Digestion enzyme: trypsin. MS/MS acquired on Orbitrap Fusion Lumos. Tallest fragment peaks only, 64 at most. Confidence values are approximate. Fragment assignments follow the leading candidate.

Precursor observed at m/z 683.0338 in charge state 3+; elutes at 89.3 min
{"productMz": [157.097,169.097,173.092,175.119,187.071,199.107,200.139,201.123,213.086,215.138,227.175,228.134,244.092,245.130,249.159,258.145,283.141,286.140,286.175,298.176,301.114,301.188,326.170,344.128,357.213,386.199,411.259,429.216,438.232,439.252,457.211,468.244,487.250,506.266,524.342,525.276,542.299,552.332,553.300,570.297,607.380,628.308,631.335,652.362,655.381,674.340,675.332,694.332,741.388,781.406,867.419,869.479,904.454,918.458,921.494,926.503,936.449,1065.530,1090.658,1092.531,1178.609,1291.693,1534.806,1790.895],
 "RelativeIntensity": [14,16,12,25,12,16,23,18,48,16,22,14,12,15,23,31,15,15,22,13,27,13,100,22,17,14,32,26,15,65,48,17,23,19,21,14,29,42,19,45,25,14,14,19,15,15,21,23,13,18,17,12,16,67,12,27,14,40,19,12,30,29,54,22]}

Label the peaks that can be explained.
438.232 y(3) +YQK
652.362 y(5) +TL
781.406 y(6) +E
918.458 y(7) +H
1065.530 y(8) +F
1178.609 y(9) +L
1291.693 y(10) +I
1534.806 y(13) +SGV
157.097 b(2) +VG
286.140 b(3) +E
869.479 b(9)
258.145 a(3)
301.114 internal-GEN
357.213 internal-ISGV

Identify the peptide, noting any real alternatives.
VGENISGVILFHETLYQK
Confidence in the match: near certain

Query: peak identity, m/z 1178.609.
At m/z 1178.609: y(9), corresponding to the last 9 residues (LFHETLYQK), charge 1+.

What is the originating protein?
fructose-bisphosphate aldolase (g.16780, A0A1B6EJ67, Cuerna arida), residues 127 to 144 (shared; other genes: 1).

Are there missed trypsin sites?
It has none.

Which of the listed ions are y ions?
y3, y5, y6, y7, y8, y9, y10 and y13.